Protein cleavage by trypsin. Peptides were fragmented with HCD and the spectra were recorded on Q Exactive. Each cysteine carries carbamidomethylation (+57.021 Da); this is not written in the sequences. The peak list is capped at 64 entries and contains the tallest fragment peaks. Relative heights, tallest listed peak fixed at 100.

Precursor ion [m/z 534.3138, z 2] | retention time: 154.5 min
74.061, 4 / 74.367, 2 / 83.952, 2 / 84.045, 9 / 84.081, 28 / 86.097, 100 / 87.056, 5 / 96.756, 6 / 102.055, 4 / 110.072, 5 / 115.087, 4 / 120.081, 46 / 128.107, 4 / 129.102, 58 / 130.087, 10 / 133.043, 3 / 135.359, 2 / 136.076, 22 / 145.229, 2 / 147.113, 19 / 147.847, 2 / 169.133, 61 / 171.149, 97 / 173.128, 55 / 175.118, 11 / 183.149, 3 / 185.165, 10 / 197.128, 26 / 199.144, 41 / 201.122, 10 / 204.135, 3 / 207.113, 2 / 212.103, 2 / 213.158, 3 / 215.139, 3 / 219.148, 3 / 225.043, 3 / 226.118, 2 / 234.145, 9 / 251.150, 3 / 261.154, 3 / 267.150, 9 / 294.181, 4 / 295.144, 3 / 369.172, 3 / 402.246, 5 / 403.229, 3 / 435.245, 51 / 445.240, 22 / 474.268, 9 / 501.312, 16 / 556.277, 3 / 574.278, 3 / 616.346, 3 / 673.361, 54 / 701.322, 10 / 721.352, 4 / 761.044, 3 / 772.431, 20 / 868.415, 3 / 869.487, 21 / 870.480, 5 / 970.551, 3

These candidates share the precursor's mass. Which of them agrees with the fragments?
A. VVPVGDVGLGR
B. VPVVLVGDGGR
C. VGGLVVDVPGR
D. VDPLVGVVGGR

Pick A, VVPVGDVGLGR.

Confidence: 0.99
Fragment annotation:
m/z 86.097: imm. L/I
m/z 169.133: int VP-CO
m/z 171.149: a2
m/z 175.118: y1
m/z 197.128: int VP
m/z 199.144: b2
m/z 402.246: y4
m/z 435.245: y9^2
m/z 501.312: y5
m/z 616.346: y6
m/z 673.361: y7
m/z 772.431: y8
m/z 869.487: y9
Further peaks fit a co-eluting peptide: VVFFEPNSK [z=2] - y1 147.113, y2 234.145, y4 445.240, y5 574.278, y6 721.352, y7 868.415